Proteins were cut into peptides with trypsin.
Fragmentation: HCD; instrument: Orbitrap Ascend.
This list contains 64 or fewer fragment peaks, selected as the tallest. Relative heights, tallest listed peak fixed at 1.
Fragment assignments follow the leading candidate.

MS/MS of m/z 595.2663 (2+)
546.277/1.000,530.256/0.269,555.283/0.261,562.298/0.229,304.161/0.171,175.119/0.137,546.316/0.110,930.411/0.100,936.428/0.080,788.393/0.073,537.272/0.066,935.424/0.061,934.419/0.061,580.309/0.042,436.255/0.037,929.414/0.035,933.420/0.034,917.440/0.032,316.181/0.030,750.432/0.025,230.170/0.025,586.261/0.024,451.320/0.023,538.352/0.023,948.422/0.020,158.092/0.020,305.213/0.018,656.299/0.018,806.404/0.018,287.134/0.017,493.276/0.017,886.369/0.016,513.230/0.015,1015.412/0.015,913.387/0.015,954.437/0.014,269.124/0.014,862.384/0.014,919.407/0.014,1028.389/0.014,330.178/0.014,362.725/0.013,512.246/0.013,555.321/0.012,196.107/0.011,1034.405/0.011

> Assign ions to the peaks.
175.12 y1 +R; 304.16 y2 +E; 530.26 y4 +PE; 436.26 b1 +(tmtpro)-M; 493.28 b2 +G; 886.37 b5 +S(ph)PE; 1015.41 b6 +E; 158.09 y1-NH3; 287.13 y2-NH3; 512.25 y4-H2O; 513.23 y4-NH3; 656.30 y6-H3PO4; 562.30 b3-H3PO4; 788.39 b5-H3PO4; 917.44 b6-H3PO4; 546.28 precursor-H3PO4++; 586.26 precursor-H2O++; 305.21 intact tag

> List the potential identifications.
  (tmtpro)-MGS(ph)PEER - 0.99

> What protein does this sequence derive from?
Rab3 GTPase-activating protein catalytic subunit (RAB3GAP1, Q15042), residues 917 to 923.

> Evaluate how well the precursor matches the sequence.
Calculated m/z 595.2658 implies an error of +0.8 ppm.